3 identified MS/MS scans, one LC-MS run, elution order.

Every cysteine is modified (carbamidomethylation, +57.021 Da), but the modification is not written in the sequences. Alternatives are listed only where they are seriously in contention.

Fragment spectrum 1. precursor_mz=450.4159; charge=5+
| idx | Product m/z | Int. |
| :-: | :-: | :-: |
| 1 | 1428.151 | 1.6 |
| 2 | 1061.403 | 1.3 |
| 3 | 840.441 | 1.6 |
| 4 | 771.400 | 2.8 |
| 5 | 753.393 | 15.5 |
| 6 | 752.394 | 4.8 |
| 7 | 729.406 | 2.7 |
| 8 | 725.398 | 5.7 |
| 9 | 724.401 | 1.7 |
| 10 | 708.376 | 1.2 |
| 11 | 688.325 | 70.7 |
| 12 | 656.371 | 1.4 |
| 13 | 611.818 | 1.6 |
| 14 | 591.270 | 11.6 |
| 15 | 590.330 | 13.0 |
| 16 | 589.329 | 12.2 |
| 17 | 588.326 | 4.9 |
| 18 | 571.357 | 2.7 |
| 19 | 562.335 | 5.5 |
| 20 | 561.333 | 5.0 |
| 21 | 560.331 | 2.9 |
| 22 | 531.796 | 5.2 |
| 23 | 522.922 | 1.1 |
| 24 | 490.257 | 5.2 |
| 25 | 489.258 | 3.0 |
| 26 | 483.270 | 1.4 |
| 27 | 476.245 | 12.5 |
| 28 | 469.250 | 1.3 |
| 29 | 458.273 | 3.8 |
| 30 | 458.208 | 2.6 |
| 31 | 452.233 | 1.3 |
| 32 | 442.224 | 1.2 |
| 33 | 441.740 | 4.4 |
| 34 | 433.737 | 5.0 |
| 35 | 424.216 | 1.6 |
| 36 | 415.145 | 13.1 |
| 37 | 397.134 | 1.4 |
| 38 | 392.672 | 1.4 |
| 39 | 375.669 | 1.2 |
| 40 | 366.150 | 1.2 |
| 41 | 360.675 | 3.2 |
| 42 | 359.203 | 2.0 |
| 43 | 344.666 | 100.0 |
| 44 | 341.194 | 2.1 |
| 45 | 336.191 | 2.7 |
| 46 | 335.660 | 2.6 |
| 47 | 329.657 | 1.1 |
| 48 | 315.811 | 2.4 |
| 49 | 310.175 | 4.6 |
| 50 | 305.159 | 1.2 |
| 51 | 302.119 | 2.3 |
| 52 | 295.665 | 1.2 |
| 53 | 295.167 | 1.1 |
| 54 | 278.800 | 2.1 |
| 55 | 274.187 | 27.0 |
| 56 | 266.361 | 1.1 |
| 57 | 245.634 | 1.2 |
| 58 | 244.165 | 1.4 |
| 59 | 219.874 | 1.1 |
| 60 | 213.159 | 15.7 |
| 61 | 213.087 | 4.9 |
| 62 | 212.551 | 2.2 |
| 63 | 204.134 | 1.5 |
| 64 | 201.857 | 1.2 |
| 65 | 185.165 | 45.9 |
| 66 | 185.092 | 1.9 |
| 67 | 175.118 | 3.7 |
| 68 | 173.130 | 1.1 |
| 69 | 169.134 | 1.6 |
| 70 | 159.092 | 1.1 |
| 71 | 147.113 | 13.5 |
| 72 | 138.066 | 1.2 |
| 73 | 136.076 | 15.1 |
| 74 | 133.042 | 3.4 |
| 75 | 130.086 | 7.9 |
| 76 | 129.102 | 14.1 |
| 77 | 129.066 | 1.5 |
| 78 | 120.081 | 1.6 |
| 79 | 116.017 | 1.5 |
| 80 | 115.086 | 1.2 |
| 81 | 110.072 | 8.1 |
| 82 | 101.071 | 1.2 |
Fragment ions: 147.113: y1, 204.134: y2, 341.194: y3, 469.250: y4, 729.406: y6, 433.737: y7(2+), 483.270: y8(2+), 531.796: y9(2+), 611.818: y10(2+), 392.672: b7(2+), 129.102: y1-H2O, 130.086: y1-NH3, 101.071: imm Q, 110.072: imm H, 120.081: imm F, 133.042: imm C(cam)
Suggested sequence: HKADNAM[Oxidation]NQCPVHFIQHGK
How sure: highly likely, 90%
Runners-up: -
Modifications: oxidation on M7

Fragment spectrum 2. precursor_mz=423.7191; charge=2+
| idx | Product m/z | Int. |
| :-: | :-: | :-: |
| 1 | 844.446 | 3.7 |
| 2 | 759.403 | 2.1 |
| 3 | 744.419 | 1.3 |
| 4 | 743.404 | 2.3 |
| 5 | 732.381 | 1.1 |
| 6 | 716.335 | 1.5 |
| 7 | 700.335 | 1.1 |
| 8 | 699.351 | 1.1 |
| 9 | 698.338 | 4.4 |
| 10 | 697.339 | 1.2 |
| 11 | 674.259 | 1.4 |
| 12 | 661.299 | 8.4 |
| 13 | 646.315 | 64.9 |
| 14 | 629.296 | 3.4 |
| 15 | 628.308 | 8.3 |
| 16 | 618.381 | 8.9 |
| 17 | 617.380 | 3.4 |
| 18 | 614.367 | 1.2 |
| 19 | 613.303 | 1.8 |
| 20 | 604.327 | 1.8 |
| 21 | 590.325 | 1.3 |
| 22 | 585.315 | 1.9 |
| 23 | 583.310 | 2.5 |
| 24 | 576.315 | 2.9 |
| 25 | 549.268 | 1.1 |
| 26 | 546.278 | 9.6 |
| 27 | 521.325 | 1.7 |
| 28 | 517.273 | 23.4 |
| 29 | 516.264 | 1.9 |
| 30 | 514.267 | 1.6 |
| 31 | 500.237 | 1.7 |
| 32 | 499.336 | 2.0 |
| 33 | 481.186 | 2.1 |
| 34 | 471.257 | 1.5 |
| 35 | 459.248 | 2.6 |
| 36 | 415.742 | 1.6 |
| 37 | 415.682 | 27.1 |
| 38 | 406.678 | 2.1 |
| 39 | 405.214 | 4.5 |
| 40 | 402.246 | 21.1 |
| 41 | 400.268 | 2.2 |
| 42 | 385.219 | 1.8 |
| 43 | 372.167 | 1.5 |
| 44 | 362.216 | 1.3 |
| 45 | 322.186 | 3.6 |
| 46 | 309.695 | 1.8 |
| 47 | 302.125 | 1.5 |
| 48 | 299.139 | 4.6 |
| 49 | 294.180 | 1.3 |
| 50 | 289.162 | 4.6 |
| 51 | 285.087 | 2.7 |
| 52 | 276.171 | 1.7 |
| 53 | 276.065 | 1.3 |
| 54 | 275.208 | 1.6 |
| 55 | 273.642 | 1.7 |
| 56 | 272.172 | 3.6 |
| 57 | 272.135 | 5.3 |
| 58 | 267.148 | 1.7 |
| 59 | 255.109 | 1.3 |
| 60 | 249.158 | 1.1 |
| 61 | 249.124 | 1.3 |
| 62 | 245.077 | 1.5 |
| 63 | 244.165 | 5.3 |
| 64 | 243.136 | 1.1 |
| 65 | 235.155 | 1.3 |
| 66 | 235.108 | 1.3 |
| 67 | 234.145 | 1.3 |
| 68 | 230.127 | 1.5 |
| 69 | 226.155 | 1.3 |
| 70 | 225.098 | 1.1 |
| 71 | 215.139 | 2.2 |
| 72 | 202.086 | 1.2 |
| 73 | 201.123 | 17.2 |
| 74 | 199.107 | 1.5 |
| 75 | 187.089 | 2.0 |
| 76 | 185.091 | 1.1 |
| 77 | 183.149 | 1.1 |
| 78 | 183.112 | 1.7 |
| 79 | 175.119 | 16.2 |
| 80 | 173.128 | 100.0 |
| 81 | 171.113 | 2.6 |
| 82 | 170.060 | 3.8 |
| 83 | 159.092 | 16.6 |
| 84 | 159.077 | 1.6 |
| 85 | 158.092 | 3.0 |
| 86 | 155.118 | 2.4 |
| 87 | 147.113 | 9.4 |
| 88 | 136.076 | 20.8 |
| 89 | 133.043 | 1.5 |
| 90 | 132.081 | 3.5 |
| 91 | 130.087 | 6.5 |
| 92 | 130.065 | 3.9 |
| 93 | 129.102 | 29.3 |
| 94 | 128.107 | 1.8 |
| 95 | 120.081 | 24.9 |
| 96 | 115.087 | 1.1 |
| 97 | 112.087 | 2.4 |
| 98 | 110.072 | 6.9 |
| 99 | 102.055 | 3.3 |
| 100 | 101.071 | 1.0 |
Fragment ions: 175.119: y1, 289.162: y2, 402.246: y3, 517.273: y4, 646.315: y5, 759.403: y6, 201.123: b2, 158.092: y1-NH3, 272.135: y2-NH3, 385.219: y3-NH3, 628.308: y5-H2O, 183.112: b2-H2O, 173.128: a2, 215.139: internal LE-CO, 243.136: internal LE, 245.077: internal ED, 102.055: imm E, 112.087: imm R-NH3
Suggested sequence: SLEDLNR
How sure: almost certain, 99%
Runners-up: -
Modifications: none | Protein: Apolipoprotein A-IV (Apoa4, P06728) | Taxon: Mus musculus

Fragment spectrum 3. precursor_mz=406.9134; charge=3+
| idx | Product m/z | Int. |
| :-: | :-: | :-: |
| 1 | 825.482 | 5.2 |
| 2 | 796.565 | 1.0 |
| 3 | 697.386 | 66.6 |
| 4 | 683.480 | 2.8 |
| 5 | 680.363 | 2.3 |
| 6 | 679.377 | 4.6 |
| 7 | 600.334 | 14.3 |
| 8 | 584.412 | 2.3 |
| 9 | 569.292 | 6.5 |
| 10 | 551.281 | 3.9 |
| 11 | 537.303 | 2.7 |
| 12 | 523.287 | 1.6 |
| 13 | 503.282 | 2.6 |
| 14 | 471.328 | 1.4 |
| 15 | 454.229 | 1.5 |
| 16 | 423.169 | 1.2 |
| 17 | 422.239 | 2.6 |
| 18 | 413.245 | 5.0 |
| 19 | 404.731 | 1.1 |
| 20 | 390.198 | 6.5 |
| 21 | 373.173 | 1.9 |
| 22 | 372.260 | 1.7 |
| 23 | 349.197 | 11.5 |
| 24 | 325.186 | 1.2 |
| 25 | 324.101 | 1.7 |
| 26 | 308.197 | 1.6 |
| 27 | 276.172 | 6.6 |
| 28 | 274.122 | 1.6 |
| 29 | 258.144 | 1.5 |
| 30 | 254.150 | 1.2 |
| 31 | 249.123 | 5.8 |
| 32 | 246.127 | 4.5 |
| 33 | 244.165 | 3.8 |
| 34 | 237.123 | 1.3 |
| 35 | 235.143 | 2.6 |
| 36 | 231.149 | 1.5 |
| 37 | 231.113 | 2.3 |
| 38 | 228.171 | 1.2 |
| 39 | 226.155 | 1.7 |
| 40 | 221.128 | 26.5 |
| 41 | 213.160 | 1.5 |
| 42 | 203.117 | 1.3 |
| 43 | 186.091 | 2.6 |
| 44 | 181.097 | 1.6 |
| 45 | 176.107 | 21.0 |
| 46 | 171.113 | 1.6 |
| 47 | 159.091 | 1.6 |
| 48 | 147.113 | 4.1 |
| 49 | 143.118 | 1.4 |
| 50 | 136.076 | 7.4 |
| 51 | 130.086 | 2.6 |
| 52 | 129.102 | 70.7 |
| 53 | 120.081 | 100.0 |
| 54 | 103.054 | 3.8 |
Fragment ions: 147.113: y1, 244.165: y2, 372.260: y3, 471.328: y4, 584.412: y5, 683.480: y6, 796.565: y7, 423.169: b3, 129.102: y1-H2O, 130.086: y1-NH3, 226.155: y2-H2O, 235.143: a2, 136.076: imm Y
Suggested sequence: VYCIVLVKPK
How sure: highly likely, 90%
Runners-up: -
Modifications: only the fixed ones | Protein: C1GALT1-specific chaperone 1 (C1galt1c1, Q9JMG2) | Taxon: Mus musculus
Another precursor seems to contribute: FTFKPPINEK, 3+, precursor 407.56. Ions: 249.123: b2, 390.198: y3, 503.282: y4, 600.334: y5, 697.386: y6, 825.482: y7

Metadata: Sample source (organism): Mus musculus. Label-free quantitative proteomics of integral membrane fractions from brain and other organs of adult wild-type mice, used to compare the abundance of calcium transport systems (PMCA, NCX, SERCA) across tissues. There is one run per tissue. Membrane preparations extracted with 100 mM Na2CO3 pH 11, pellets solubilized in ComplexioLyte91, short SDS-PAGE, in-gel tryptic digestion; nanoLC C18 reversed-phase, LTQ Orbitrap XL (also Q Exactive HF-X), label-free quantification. Sample details: genotype: wild type; material: kidney; extract: integral membrane fraction (carbonate-extracted); time: adult. Cleaved with trypsin.